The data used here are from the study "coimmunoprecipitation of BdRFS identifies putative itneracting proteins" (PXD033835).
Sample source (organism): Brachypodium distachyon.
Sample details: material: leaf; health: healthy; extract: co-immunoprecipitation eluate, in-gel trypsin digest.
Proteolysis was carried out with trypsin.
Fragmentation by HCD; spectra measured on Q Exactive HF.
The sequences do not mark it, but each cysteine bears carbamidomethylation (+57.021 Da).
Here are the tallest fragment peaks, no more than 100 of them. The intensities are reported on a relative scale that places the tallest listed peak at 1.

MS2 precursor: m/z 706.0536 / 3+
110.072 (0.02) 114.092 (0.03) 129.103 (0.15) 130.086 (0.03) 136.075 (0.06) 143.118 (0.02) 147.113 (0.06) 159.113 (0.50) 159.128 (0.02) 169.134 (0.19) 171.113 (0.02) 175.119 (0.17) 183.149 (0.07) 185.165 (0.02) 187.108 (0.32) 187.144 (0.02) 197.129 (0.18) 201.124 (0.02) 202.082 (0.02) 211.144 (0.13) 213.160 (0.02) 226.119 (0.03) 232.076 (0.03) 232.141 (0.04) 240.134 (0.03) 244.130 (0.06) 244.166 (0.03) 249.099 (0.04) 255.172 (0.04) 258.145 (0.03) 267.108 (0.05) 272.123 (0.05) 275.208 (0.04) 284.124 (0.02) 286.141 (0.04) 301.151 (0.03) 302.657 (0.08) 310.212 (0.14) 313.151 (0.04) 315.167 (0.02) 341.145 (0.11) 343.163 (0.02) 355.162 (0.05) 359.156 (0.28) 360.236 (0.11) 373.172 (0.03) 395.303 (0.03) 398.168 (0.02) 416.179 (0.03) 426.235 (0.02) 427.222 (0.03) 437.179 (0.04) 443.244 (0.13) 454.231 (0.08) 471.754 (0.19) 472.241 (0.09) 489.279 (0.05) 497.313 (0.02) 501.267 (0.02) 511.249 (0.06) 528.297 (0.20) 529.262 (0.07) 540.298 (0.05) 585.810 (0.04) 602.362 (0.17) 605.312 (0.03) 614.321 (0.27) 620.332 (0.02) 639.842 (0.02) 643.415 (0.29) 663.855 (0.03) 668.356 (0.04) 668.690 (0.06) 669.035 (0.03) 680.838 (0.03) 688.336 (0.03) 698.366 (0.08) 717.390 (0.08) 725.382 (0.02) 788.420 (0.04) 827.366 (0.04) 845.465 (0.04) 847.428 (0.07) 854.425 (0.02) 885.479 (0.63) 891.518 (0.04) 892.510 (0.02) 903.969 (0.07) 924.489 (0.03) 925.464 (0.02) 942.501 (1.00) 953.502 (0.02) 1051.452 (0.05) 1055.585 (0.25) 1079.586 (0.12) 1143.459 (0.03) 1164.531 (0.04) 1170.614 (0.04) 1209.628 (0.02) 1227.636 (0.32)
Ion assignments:
147.113	y1 +K
275.208	y2 +K
643.415	y6
845.465	y8 +SD
1079.586	y10 +PH
540.298	y10^2
639.842	y12^2 +AQ
847.428	y16^2
903.969	y17^2 +I
953.502	y18^2 +V
668.356	y19^3 +P
211.144	b2 +IP
310.212	b3 +V
129.103	y1-H2O
130.086	y1-NH3
183.149	a2
110.072	imm(H)
668.690	y19^3+i
Hits: {"IPVISNVDAQPHSDPGTIKK": "90%"}
Mods: none
Chemical formula: C93H154N26O30
Calculated mass: 2115.1324 Da
Precursor mass error: +3.1 ppm
Intensity explained: 16%
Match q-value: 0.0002
Protein match: Malonyl-CoA:ACP transacylase (MAT) domain-containing protein (LOC100821853, I1H6F4)
Precursor neutral mass: 2115.139 Da